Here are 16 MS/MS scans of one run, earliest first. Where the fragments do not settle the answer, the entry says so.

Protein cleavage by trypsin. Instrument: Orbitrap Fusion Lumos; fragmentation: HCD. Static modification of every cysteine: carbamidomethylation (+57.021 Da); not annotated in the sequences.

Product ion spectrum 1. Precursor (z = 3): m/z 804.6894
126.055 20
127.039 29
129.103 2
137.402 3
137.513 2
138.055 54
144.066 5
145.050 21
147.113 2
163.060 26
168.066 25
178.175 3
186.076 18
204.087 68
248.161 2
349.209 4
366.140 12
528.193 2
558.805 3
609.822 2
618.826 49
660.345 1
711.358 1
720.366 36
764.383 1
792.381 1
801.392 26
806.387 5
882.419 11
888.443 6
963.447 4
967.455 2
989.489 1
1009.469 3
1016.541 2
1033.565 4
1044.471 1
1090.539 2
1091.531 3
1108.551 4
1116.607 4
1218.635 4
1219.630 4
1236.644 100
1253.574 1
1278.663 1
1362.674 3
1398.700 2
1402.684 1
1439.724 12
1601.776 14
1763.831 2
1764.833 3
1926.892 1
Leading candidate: IRN(HexNAc2Hex6)VSDTTK, probability 0.90
Matched intensity: 74%; Cleavages seen: 4 of 8; Taxon: Mus musculus; Residues the ladder does not order: I1-R2, N3-D6
Fragment ions: 129.103 (y1-H2O), 138.055 (oxonium HexNAc fragment), 144.066 (oxonium HexNAc fragment), 147.113 (y1), 168.066 (oxonium HexNAc-2H2O), 186.076 (oxonium HexNAc-H2O), 204.087 (oxonium HexNAc), 248.161 (y2), 349.209 (y3), 366.140 (oxonium HexHexNAc), 528.193 (oxonium Hex2HexNAc), 618.826 (Y1++), 720.366 (Y2++), 764.383 (y7), 801.392 (Y3++), 882.419 (Y4++), 963.447 (Y5++), 1033.565 (Y0), 1236.644 (Y1), 1439.724 (Y2), 1601.776 (Y3), 1763.831 (Y4), 1764.833 (Y4 13C)

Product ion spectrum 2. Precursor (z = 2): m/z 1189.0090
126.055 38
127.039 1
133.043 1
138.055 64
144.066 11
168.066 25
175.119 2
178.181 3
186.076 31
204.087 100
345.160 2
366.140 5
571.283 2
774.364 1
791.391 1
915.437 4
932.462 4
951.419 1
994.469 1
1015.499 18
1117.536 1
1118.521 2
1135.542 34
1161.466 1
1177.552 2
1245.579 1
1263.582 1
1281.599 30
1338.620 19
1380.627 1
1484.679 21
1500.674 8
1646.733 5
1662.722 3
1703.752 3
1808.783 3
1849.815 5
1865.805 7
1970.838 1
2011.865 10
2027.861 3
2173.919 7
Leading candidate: ALCPN(HexNAc4Hex3Fuc1)TTR, probability 0.90
Matched intensity: 74%; Cleavages seen: 2 of 7; Residues the ladder does not order: A1-C3, P4-T7
Fragment ions: 133.043 (Imm-C(cam)), 138.055 (oxonium HexNAc fragment), 144.066 (oxonium HexNAc fragment), 168.066 (oxonium HexNAc-2H2O), 175.119 (y1), 186.076 (oxonium HexNAc-H2O), 204.087 (oxonium HexNAc), 345.160 (b3), 366.140 (oxonium HexHexNAc), 571.283 (y5-NH3), 932.462 (Y0), 1135.542 (Y1), 1281.599 (Y1+Fuc), 1338.620 (Y2), 1484.679 (Y2+Fuc), 1500.674 (Y3), 1662.722 (Y4)

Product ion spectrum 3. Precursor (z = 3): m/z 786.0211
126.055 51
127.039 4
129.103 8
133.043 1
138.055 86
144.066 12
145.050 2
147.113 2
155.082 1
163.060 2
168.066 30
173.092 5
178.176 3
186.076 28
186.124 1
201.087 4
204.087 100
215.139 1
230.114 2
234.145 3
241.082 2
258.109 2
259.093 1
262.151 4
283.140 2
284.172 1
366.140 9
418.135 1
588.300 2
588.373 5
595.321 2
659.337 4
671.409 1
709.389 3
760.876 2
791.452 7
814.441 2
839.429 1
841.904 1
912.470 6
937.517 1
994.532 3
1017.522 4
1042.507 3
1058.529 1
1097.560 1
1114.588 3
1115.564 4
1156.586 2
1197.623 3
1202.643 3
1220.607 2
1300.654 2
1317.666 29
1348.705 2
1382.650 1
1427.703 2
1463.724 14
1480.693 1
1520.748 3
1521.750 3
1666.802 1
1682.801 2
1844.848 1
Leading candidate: DGKPLLN(HexNAc3Hex3Fuc1)DSR, probability 0.90
Matched intensity: 68%; Cleavages seen: 2 of 9; Residues the ladder does not order: D1-K3, P4-D8, S9-R10
Fragment ions: 138.055 (oxonium HexNAc fragment), 144.066 (oxonium HexNAc fragment), 168.066 (oxonium HexNAc-2H2O), 186.076 (oxonium HexNAc-H2O), 186.124 (int(GK)), 204.087 (oxonium HexNAc), 262.151 (y2), 283.140 (b3-H2O), 366.140 (oxonium HexHexNAc), 659.337 (Y1++), 760.876 (Y2++), 814.441 (y7), 841.904 (Y3++), 1114.588 (Y0), 1317.666 (Y1), 1463.724 (Y1+Fuc), 1520.748 (Y2), 1521.750 (Y2 13C), 1666.802 (Y2+Fuc), 1682.801 (Y3), 1844.848 (Y4)

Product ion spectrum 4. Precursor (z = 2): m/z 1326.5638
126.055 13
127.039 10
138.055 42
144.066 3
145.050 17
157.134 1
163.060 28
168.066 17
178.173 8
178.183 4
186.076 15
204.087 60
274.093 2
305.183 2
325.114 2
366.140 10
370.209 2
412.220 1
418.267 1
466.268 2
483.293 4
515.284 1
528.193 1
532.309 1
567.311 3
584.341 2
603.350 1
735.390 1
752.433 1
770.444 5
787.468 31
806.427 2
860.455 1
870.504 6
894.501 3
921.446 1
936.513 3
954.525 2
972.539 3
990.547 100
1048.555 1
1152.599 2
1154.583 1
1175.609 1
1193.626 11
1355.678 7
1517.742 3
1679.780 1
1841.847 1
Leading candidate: RVN(HexNAc2Hex9)LTGK, probability 0.90
Matched intensity: 71%; Cleavages seen: 4 of 6; Taxon: Homo sapiens; Residues the ladder does not order: R1-V2, G6-K7
Fragment ions: 138.055 (oxonium HexNAc fragment), 144.066 (oxonium HexNAc fragment), 168.066 (oxonium HexNAc-2H2O), 186.076 (oxonium HexNAc-H2O), 204.087 (oxonium HexNAc), 305.183 (y3), 366.140 (oxonium HexHexNAc), 418.267 (y4), 466.268 (b4-NH3), 515.284 (y5-NH3), 528.193 (oxonium Hex2HexNAc), 532.309 (y5), 584.341 (b5), 787.468 (Y0), 990.547 (Y1), 1193.626 (Y2), 1355.678 (Y3), 1517.742 (Y4), 1679.780 (Y5)

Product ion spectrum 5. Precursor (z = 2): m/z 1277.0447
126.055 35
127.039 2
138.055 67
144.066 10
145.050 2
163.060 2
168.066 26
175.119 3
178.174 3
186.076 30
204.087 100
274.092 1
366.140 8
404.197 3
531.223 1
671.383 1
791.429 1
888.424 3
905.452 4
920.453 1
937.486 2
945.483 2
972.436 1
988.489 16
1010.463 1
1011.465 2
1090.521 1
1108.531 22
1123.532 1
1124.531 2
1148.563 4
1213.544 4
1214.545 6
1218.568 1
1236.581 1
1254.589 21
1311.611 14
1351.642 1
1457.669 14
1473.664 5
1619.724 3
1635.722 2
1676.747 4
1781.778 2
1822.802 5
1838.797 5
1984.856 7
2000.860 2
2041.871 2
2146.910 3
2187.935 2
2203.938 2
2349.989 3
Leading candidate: AMDNVTVR carrying about 1648 Da of N-glycan of unsettled composition, probability 0.90
Fragment ions: 138.055 (oxonium HexNAc fragment), 144.066 (oxonium HexNAc fragment), 168.066 (oxonium HexNAc-2H2O), 175.119 (y1), 186.076 (oxonium HexNAc-H2O), 204.087 (oxonium HexNAc), 366.140 (oxonium HexHexNAc), 531.223 (b5), 905.452 (Y0), 1108.531 (Y1), 1254.589 (Y1+Fuc), 1311.611 (Y2), 1457.669 (Y2+Fuc), 1473.664 (Y3), 1635.722 (Y4)

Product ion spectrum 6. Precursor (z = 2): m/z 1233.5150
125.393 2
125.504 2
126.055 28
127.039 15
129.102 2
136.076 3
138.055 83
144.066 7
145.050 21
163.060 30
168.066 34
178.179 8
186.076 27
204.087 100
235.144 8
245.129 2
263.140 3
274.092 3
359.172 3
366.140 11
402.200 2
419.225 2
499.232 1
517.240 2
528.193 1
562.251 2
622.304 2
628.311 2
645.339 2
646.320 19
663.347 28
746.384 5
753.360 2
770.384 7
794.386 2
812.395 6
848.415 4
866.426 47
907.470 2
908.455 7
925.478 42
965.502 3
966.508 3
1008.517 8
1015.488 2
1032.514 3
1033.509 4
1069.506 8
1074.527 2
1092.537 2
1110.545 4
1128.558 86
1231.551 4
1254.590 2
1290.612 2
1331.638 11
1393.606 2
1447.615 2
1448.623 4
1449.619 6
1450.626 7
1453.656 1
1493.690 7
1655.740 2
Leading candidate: YVPFN(HexNAc2Hex7)GTK, probability 0.90
Matched intensity: 65%; Cleavages seen: 2 of 7; Taxon: Mus musculus; Residues the ladder does not order: Y1-V2, P3-F4, N5-K8
Fragment ions: 129.102 (y1-H2O), 136.076 (Imm-Y), 138.055 (oxonium HexNAc fragment), 144.066 (oxonium HexNAc fragment), 168.066 (oxonium HexNAc-2H2O), 186.076 (oxonium HexNAc-H2O), 204.087 (oxonium HexNAc), 235.144 (a2), 245.129 (b2-H2O), 263.140 (b2), 359.172 (int(PFN)), 366.140 (oxonium HexHexNAc), 402.200 (y4-NH3), 419.225 (y4), 517.240 (int(PFNGT)), 528.193 (oxonium Hex2HexNAc), 645.339 (y6-H2O), 646.320 (y6-NH3), 663.347 (y6), 925.478 (Y0), 1128.558 (Y1), 1331.638 (Y2), 1493.690 (Y3), 1655.740 (Y4)

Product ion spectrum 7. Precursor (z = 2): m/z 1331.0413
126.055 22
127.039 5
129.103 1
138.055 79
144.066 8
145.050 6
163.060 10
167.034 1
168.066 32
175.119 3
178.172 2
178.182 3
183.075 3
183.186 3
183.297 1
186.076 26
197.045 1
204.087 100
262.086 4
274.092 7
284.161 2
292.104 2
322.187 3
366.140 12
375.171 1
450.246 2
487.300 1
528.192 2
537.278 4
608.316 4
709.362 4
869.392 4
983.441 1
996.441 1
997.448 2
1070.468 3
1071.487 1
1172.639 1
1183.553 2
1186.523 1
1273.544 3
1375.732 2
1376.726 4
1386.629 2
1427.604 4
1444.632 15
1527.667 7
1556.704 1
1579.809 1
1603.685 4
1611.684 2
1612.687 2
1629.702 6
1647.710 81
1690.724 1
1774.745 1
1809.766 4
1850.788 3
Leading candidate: TCLSNCTASQFR carrying about 1216 Da of N-glycan of unsettled composition, probability 0.90
Fragment ions: 138.055 (oxonium HexNAc fragment), 144.066 (oxonium HexNAc fragment), 168.066 (oxonium HexNAc-2H2O), 175.119 (y1), 186.076 (oxonium HexNAc-H2O), 204.087 (oxonium HexNAc), 262.086 (b2), 322.187 (y2), 366.140 (oxonium HexHexNAc), 375.171 (b3), 450.246 (y3), 528.192 (oxonium Hex2HexNAc), 537.278 (y4), 608.316 (y5), 709.362 (y6), 869.392 (y7), 983.441 (y8), 1070.468 (y9), 1183.553 (y10), 1444.632 (Y0), 1647.710 (Y1), 1850.788 (Y2)

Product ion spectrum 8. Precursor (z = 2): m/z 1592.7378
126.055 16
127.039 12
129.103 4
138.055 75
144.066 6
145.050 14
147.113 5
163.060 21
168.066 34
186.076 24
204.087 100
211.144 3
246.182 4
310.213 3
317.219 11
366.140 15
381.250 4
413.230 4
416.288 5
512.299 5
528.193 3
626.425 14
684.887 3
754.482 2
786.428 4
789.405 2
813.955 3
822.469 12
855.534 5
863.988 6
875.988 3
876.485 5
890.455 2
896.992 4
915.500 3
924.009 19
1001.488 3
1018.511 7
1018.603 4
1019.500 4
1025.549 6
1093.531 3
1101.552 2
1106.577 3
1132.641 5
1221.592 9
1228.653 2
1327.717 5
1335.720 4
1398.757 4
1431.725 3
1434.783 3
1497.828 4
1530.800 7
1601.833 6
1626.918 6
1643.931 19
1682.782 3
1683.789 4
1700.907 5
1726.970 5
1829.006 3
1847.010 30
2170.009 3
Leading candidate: KFHVN(HexNAc2Hex7)YTQPLVAVK, probability 0.90
Matched intensity: 74%; Cleavages seen: 11 of 13; Residues the ladder does not order: K1-F2, P9-L10
Fragment ions: 129.103 (y1-H2O), 138.055 (oxonium HexNAc fragment), 144.066 (oxonium HexNAc fragment), 147.113 (y1), 168.066 (oxonium HexNAc-2H2O), 186.076 (oxonium HexNAc-H2O), 204.087 (oxonium HexNAc), 211.144 (int(PL)), 246.182 (y2), 310.213 (int(PLV)), 317.219 (y3), 366.140 (oxonium HexHexNAc), 381.250 (int(PLVA)), 413.230 (b3), 416.288 (y4), 512.299 (b4), 528.193 (oxonium Hex2HexNAc), 626.425 (y6), 684.887 (y12++), 754.482 (y7), 789.405 (b6), 822.469 (Y0++), 855.534 (y8), 890.455 (b7), 924.009 (Y1++), 1001.488 (b8-NH3), 1018.511 (b8), 1018.603 (y9), 1025.549 (Y2++), 1106.577 (Y3++), 1132.641 (y10), 1228.653 (b10), 1327.717 (b11), 1398.757 (b12), 1497.828 (b13), 1643.931 (Y0), 1847.010 (Y1)

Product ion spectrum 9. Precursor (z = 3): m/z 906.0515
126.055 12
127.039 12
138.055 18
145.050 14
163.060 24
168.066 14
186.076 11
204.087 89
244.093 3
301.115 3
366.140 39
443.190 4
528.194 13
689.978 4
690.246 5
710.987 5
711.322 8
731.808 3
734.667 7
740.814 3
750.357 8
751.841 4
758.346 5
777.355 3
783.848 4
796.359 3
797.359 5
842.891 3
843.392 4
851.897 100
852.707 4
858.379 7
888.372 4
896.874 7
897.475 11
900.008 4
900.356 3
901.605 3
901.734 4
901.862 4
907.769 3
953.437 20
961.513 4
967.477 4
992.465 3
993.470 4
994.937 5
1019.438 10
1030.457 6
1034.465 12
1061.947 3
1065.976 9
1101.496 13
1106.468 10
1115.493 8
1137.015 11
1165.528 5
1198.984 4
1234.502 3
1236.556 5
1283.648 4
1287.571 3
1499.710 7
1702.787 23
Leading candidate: unknown

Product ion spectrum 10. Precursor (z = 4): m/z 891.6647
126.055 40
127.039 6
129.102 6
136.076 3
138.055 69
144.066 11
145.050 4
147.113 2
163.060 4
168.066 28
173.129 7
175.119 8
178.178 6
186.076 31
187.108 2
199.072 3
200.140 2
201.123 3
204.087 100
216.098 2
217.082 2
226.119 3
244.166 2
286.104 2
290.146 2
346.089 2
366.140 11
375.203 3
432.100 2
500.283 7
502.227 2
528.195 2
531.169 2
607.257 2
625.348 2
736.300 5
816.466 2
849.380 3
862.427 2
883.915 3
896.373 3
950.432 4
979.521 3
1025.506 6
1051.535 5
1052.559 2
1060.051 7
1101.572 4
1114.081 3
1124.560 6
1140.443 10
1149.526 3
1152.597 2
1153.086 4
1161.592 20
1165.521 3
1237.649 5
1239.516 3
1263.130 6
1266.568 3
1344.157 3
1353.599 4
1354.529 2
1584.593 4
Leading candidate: IFNIHSGNGSIYTSKPLDR, glycosylated (about 1445 Da of glycan, composition uncertain), probability 0.90
Fragment ions: 136.076 (Imm-Y), 138.055 (oxonium HexNAc fragment), 144.066 (oxonium HexNAc fragment), 168.066 (oxonium HexNAc-2H2O), 173.129 (int(SI-CO)), 175.119 (y1), 186.076 (oxonium HexNAc-H2O), 201.123 (int(SI)), 204.087 (oxonium HexNAc), 290.146 (y2), 366.140 (oxonium HexHexNAc), 375.203 (b3), 500.283 (y4), 528.195 (oxonium Hex2HexNAc), 625.348 (b5), 816.466 (y7), 979.521 (y8), 1060.051 (Y0++), 1161.592 (Y1++), 1263.130 (Y2++), 1344.157 (Y3++)

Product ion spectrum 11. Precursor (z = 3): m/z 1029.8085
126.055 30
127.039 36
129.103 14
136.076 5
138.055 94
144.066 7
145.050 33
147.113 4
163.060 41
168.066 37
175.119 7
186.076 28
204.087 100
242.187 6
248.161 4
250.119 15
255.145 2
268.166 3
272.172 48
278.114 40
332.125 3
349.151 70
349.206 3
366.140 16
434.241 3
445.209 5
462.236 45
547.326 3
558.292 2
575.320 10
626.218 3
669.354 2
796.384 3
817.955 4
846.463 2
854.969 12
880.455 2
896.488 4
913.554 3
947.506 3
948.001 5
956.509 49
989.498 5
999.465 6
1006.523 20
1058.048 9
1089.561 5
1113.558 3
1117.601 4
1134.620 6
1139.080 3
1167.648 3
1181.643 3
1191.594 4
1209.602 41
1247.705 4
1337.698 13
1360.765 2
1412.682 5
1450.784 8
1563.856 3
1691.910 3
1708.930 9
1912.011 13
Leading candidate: NYAIIKPIGFN(HexNAc2Hex6)ETTK, probability 0.90
Matched intensity: 67%; Cleavages seen: 9 of 14; Taxon: Mus musculus; Residues the ladder does not order: N1-Y2, P7-I8, G9-E12
Fragment ions: 129.103 (y1-H2O), 136.076 (Imm-Y), 138.055 (oxonium HexNAc fragment), 144.066 (oxonium HexNAc fragment), 147.113 (y1), 168.066 (oxonium HexNAc-2H2O), 186.076 (oxonium HexNAc-H2O), 204.087 (oxonium HexNAc), 242.187 (int(IK)), 248.161 (y2), 250.119 (a2), 268.166 (int(PIG)), 278.114 (b2), 332.125 (b3-NH3), 349.151 (b3), 349.206 (y3), 366.140 (oxonium HexHexNAc), 434.241 (a4), 445.209 (b4-NH3), 462.236 (b4), 547.326 (a5), 558.292 (b5-NH3), 575.320 (b5), 796.384 (y7), 854.969 (Y0++), 913.554 (b8), 956.509 (Y1++), 989.498 (y9-NH3), 1006.523 (y9), 1058.048 (Y2++), 1117.601 (y10-NH3), 1134.620 (y10), 1139.080 (Y3++), 1247.705 (y11), 1708.930 (Y0), 1912.011 (Y1)

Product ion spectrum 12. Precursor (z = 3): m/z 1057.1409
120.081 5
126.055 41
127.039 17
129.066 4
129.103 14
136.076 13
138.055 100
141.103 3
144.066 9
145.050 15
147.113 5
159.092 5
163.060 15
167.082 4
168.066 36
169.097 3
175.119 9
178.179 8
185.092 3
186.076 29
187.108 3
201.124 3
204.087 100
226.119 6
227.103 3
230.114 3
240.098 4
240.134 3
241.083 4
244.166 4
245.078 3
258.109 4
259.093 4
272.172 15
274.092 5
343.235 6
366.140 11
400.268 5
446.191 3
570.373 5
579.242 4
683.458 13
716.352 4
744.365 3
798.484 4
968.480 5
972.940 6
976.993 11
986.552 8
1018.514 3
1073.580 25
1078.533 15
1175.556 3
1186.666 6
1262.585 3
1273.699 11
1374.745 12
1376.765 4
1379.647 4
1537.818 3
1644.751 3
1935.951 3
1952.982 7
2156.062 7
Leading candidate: VSDNYTSISGMDLGLKPR, glycosylated (about 1216 Da of glycan, composition uncertain), probability 0.90
Fragment ions: 136.076 (Imm-Y), 138.055 (oxonium HexNAc fragment), 144.066 (oxonium HexNAc fragment), 168.066 (oxonium HexNAc-2H2O), 169.097 (b2-H2O), 175.119 (y1), 186.076 (oxonium HexNAc-H2O), 187.108 (b2), 201.124 (int(SI)), 204.087 (oxonium HexNAc), 272.172 (y2), 366.140 (oxonium HexHexNAc), 400.268 (y3), 570.373 (y5), 579.242 (b5), 683.458 (y6), 798.484 (y7), 976.993 (Y0++), 986.552 (y9), 1073.580 (y10), 1078.533 (Y1++), 1186.666 (y11), 1273.699 (y12), 1374.745 (y13), 1537.818 (y14), 1952.982 (Y0), 2156.062 (Y1)

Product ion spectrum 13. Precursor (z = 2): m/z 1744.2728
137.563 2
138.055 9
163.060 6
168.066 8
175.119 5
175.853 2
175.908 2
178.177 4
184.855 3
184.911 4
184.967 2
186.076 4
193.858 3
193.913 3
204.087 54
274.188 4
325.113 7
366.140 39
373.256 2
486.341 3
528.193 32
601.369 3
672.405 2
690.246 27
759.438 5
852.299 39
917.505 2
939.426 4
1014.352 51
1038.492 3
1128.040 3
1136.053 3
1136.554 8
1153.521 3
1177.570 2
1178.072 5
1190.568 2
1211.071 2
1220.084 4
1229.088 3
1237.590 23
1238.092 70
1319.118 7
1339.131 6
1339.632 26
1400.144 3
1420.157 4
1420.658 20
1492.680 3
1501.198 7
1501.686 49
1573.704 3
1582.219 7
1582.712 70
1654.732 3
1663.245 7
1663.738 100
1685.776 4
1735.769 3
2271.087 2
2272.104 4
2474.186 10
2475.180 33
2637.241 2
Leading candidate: YTCTAQTIVDNSSASADLVVR plus an N-glycan near 1216 Da; its composition is open, probability 0.90
Fragment ions: 138.055 (oxonium HexNAc fragment), 168.066 (oxonium HexNAc-2H2O), 175.119 (y1), 186.076 (oxonium HexNAc-H2O), 204.087 (oxonium HexNAc), 274.188 (y2), 366.140 (oxonium HexHexNAc), 373.256 (y3), 486.341 (y4), 528.193 (oxonium Hex2HexNAc), 601.369 (y5), 672.405 (y6), 759.438 (y7), 917.505 (y9), 939.426 (b8), 1038.492 (b9), 1136.053 (Y0++), 1153.521 (b10), 1237.590 (Y1++), 1339.131 (Y2++), 1420.157 (Y3++), 1501.198 (Y4++), 1582.219 (Y5++), 2271.087 (Y0), 2272.104 (Y0 13C), 2474.186 (Y1)

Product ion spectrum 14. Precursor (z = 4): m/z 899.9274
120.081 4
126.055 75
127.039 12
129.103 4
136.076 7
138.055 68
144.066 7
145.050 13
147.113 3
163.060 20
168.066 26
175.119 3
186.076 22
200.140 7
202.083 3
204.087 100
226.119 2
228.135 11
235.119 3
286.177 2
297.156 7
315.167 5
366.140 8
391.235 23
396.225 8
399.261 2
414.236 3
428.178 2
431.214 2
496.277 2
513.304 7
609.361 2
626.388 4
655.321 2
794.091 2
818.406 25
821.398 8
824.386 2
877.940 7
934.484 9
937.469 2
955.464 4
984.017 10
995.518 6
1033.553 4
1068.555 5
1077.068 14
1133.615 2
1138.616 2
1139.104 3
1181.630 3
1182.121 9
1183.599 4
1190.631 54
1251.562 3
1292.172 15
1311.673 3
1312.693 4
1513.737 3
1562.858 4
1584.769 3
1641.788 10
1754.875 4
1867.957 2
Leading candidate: N(HexNAc2Hex5)LSVVILGASDKDLHPNTDPFK, probability 0.90
Matched intensity: 75%; Cleavages seen: 15 of 21; Residues the ladder does not order: S10-D11, K12-D13, P16-D19, P20-F21
Fragment ions: 120.081 (Imm-F), 129.103 (y1-H2O), 138.055 (oxonium HexNAc fragment), 144.066 (oxonium HexNAc fragment), 147.113 (y1), 168.066 (oxonium HexNAc-2H2O), 186.076 (oxonium HexNAc-H2O), 200.140 (a2), 204.087 (oxonium HexNAc), 228.135 (b2), 235.119 (int(HP)), 286.177 (int(SVV)), 297.156 (b3-H2O), 315.167 (b3), 366.140 (oxonium HexHexNAc), 391.235 (y3), 396.225 (b4-H2O), 399.261 (int(LSVV)), 414.236 (b4), 428.178 (int(PNTD)), 496.277 (b5-NH3), 513.304 (b5), 609.361 (b6-NH3), 626.388 (b6), 794.091 (Y0+++), 818.406 (y7), 821.398 (y15++), 877.940 (y16++), 934.484 (y17++), 955.464 (y8), 984.017 (y18++), 995.518 (b19++), 1033.553 (y19++), 1068.555 (y9), 1077.068 (y20++), 1133.615 (y21++), 1190.631 (Y0++), 1292.172 (Y1++), 1311.673 (y11), 1513.737 (y13), 1562.858 (b15), 1584.769 (y14), 1641.788 (y15), 1754.875 (y16), 1867.957 (y17)

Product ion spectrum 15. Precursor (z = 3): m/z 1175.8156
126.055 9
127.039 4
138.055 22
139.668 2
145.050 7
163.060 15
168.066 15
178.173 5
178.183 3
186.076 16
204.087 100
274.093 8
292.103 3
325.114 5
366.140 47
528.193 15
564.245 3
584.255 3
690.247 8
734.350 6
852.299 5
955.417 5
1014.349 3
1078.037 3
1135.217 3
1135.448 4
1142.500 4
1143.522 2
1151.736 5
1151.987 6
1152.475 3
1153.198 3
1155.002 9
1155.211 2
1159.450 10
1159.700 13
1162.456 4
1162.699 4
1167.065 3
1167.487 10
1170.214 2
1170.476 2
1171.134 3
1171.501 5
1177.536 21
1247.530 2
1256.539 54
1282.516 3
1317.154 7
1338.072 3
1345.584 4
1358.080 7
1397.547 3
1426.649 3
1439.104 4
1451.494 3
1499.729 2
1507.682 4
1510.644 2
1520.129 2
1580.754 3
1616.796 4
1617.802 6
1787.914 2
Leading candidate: NVTYGTYLDDPDPDDGFNYK with an N-glycan of about 1216 Da, composition not settled, probability 0.90
Fragment ions: 138.055 (oxonium HexNAc fragment), 168.066 (oxonium HexNAc-2H2O), 186.076 (oxonium HexNAc-H2O), 204.087 (oxonium HexNAc), 366.140 (oxonium HexHexNAc), 528.193 (oxonium Hex2HexNAc), 584.255 (y10++), 955.417 (y8), 1142.500 (b10), 1155.002 (Y0++), 1167.487 (y10), 1256.539 (Y1++), 1282.516 (y11), 1358.080 (Y2++), 1397.547 (y12), 1439.104 (Y3++), 1510.644 (y13), 1520.129 (Y4++)

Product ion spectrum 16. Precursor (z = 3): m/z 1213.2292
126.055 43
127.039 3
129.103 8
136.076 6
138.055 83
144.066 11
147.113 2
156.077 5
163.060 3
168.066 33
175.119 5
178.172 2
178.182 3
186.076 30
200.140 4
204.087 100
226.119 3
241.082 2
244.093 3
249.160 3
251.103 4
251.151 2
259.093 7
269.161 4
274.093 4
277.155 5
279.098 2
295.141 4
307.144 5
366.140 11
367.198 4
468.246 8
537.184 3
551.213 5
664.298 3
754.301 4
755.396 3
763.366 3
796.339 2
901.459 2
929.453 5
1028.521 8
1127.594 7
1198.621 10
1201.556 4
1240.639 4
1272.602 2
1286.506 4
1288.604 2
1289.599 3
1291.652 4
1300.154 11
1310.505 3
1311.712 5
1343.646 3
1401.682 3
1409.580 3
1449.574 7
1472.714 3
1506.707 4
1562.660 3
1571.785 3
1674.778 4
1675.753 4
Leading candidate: YIITWDHVVALSNESTVTGYK plus an N-glycan near 1241 Da; its composition is open, probability 0.90
Fragment ions: 129.103 (y1-H2O), 136.076 (Imm-Y), 138.055 (oxonium HexNAc fragment), 144.066 (oxonium HexNAc fragment), 147.113 (y1), 168.066 (oxonium HexNAc-2H2O), 186.076 (oxonium HexNAc-H2O), 204.087 (oxonium HexNAc), 244.093 (int(NE)), 249.160 (a2), 277.155 (b2), 366.140 (oxonium HexHexNAc), 367.198 (y3), 468.246 (y4), 755.396 (y7), 901.459 (a7), 929.453 (b7), 1028.521 (b8), 1127.594 (b9), 1198.621 (b10), 1300.154 (Y1++), 1311.712 (b11), 1401.682 (Y2++)